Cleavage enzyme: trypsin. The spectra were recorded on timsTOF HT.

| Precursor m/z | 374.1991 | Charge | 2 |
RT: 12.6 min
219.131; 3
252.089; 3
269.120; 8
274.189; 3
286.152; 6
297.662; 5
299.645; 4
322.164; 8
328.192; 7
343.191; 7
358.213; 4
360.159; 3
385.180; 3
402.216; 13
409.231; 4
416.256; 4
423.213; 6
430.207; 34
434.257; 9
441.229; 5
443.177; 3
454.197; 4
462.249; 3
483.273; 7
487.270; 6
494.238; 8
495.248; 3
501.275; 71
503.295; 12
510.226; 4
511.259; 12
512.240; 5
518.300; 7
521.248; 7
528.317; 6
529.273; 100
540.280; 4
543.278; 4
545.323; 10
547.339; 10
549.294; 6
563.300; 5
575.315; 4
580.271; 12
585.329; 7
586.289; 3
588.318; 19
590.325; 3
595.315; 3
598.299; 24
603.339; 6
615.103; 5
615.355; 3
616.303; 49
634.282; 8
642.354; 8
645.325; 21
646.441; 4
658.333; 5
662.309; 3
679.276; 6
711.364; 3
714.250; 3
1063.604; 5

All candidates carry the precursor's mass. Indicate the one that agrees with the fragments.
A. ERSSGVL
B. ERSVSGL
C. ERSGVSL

ERSGVSL, labeled C.

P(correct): 85%
Labelled peaks:
m/z 529.27: b5
m/z 501.28: a5
m/z 616.30: b6
m/z 430.21: b4
m/z 598.30: b6-H2O
m/z 511.26: b5-H2O
m/z 269.12: b2-NH3
m/z 286.15: b2
m/z 512.24: b5-NH3
m/z 299.65: b6-H2O++
m/z 219.13: y2
m/z 462.25: y5